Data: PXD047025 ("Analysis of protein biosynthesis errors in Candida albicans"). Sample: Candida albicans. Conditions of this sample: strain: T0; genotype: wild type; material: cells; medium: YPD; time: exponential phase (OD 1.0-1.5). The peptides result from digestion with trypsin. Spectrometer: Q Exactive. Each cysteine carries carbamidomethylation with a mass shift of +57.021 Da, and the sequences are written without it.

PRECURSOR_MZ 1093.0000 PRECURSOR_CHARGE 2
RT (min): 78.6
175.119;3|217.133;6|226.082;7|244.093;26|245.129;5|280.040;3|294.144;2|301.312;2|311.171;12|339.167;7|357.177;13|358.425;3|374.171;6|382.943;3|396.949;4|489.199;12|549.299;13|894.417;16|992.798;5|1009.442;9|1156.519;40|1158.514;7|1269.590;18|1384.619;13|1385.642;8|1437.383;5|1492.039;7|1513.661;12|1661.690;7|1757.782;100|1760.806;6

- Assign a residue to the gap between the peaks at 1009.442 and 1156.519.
  The gap equals 147.077 and corresponds to phenylalanine (F), which has a residue mass of 147.068.

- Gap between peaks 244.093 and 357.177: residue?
  The gap comes to 113.084. The residue that fits is leucine or isoleucine (L/I), residue mass 113.084.

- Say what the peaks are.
  175.119 y1 +R, 549.299 y5, 894.417 y8 +ETD, 1009.442 y9 +D, 1156.519 y10 +F, 1269.590 y11 +I, 1384.619 y12 +D, 1513.661 y13 +E, 1757.782 y15 +PF, 244.093 b2 +EN, 357.177 b3 +I, 226.082 b2-H2O, 339.167 b3-H2O, 217.133 internal PF-CO, 245.129 internal PF, 374.171 internal PFE, 489.199 internal PFED

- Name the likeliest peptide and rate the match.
  * ENIAPFEDIFDETDSSVTR	99%

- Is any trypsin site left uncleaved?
  No site was missed.

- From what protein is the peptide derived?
  Alpha N-terminal protein methyltransferase 1 (CAALFM_C700490CA, A0A1D8PQL1), residues 185 to 203.

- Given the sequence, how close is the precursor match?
  Taking 1093.0002 as the calculated m/z, the error equals -0.2 ppm.